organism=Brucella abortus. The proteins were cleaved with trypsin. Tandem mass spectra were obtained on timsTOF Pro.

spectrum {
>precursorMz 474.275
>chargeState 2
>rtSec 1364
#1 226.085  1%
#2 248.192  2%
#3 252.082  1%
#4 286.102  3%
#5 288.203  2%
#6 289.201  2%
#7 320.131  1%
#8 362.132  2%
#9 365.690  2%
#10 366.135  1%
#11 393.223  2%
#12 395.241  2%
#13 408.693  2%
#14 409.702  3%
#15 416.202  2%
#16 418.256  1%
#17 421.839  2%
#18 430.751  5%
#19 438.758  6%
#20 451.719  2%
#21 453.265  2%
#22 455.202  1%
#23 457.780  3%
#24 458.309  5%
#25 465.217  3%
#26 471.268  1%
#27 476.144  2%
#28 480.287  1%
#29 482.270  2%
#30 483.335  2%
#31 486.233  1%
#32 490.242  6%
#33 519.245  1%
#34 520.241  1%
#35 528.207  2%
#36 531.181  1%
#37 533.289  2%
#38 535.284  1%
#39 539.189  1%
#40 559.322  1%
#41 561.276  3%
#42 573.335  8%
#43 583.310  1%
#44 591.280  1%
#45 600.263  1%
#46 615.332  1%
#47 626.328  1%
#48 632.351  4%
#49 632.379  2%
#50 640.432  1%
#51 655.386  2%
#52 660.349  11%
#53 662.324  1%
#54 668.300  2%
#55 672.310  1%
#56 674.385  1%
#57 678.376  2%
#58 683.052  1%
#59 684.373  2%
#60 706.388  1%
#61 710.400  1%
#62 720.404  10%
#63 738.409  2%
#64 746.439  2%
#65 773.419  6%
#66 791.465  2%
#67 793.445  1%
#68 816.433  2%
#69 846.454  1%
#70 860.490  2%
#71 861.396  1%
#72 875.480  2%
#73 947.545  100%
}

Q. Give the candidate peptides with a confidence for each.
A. ARFDAVLR - 99%

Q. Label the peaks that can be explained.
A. y2 = 288.20, y4 = 458.31, y5 = 573.34, y6 = 720.40, y7++ = 438.76, b4 = 490.24, b5 = 561.28, b6 = 660.35, a6 = 632.35, parent = 947.55

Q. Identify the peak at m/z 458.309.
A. m/z: 458.309 | Ion: y4 | Description: the last 4 residues (AVLR), charge 1+